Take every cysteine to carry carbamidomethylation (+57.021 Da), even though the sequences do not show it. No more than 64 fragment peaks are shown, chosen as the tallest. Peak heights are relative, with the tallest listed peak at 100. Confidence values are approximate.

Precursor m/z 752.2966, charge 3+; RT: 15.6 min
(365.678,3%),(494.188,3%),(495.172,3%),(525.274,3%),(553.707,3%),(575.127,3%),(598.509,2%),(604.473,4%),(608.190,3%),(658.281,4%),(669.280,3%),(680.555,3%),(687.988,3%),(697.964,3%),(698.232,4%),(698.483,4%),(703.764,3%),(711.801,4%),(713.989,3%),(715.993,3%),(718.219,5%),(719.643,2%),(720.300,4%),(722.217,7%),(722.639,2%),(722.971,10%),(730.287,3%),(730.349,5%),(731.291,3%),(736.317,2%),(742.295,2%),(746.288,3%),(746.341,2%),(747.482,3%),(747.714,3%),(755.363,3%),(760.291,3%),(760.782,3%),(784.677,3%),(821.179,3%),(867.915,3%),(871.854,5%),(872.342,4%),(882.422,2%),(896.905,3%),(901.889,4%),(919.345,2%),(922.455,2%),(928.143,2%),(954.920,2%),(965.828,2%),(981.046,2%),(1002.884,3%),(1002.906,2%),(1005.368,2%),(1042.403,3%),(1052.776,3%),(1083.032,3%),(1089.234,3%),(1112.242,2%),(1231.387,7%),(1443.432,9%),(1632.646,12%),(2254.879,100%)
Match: YSDEQLNS(+79.97)GRQS(+79.97)PSQNER 90%
Chemical formula: C83H133N29O41P2
Matched intensity: 45%
Precursor neutral mass: 2253.868 Da
Residues the ladder does not order: Y1-E4, N7-S12, P13-Q15, N16-R18
Annotation:
mz,ion
730.349,y6
365.678,y6++
760.291,y12++
1632.646,y13
495.172,b4
736.317,b6
919.345,b15++
871.854,y14-H2O++
872.342,y14-NH3++
719.643,precursor-H3PO4+++
746.288,precursor-H2O+++
2254.879,precursor

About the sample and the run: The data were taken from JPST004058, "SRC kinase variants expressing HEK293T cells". Organism of origin: Homo sapiens. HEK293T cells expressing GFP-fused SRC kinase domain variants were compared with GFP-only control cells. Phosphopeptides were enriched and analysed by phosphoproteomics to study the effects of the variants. Experimental condition: strain: HEK293T; material: cell lysate; extract: TiO2 phosphopeptide enrichment. Digestion: trypsin.